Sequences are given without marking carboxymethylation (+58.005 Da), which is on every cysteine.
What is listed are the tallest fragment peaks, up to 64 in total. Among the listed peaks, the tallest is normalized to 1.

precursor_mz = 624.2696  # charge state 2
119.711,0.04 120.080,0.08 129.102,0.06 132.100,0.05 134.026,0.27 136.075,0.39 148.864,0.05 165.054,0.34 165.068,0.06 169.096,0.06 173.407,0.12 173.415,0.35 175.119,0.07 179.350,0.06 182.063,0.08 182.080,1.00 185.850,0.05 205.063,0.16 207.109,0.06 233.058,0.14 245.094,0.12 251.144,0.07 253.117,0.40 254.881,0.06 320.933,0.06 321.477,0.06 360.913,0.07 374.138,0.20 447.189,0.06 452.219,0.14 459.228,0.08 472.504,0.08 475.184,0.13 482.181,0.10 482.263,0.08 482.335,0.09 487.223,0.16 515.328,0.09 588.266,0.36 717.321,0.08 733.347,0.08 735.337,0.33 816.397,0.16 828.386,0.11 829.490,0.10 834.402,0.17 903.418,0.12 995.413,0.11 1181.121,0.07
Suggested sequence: TPM(ox)EIFVCAY
P(correct): 75%
Not ruled out: TP(ox)MEIFVCAY (20%)
Protein match: Vitamin D-binding protein (GC, Q3MHN5)
Residues: 303-312
Protein's organism: Bos taurus
Measured neutral mass: 1246.525 Da
Ion assignments, taking the likeliest candidate: imm(F) = 120.080, imm(Y) = 136.075, y1 = 182.080, internal CA-CO = 205.063, internal CA = 233.058, internal PM(ox) = 245.094, y2 = 253.117, internal PM(ox)E = 374.138, a4 = 447.189, b4 = 475.184, internal PM(ox)EI = 487.223, b5 = 588.266, b6-H2O = 717.321, b6 = 735.337, b7-H2O = 816.397, b7 = 834.402, b8 = 995.413

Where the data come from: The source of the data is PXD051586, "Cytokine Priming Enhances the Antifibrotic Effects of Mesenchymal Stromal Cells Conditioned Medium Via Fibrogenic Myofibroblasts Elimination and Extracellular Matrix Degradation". The origin of the sample is Homo sapiens. Sample details: strain: adipose-derived mesenchymal stromal cells; material: conditioned medium; treatment: none (resting); extract: proteins retained on 3 kDa filter. The proteins underwent trypsin digestion. Spectrometer: Orbitrap Fusion.